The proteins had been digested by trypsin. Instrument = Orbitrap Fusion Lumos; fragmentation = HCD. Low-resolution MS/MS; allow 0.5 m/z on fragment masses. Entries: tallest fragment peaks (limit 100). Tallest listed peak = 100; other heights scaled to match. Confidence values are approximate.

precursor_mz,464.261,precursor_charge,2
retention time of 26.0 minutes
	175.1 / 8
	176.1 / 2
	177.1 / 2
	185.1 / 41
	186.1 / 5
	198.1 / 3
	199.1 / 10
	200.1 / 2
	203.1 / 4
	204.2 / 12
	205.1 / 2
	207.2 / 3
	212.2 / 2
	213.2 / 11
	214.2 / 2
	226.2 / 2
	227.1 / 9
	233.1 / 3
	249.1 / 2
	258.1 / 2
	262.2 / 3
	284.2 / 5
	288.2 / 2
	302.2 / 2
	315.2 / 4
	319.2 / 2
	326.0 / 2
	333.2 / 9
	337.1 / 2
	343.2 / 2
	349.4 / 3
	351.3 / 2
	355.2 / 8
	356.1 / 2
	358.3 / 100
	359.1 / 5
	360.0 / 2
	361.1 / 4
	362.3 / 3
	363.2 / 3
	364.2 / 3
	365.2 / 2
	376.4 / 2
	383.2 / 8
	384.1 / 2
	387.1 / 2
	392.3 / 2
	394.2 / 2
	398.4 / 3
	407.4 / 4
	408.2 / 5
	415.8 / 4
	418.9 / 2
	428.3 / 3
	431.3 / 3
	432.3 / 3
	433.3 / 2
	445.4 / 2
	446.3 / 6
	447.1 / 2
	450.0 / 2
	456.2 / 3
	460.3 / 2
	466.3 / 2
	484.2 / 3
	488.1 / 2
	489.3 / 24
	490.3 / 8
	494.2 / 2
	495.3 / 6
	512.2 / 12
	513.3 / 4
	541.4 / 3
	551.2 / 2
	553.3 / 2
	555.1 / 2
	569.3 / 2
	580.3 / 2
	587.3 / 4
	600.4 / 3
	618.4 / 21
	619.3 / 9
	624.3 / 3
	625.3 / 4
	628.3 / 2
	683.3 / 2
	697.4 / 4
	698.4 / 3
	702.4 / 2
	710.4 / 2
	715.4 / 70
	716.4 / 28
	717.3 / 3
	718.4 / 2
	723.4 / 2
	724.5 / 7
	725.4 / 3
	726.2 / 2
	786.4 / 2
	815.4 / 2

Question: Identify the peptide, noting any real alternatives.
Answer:
  LVPEGVEGK [99%]

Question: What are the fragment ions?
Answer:
a2: 185.1
y2: 204.2
b2: 213.2
y3: 333.2
y7^2+: 358.3
y5: 489.3
y5 isotope: 490.3
y6-H2O: 600.4
y6: 618.4
y6 isotope: 619.3
y7-H2O: 697.4
y7: 715.4
y7 isotope: 716.4
b7: 724.5
b7 isotope: 725.4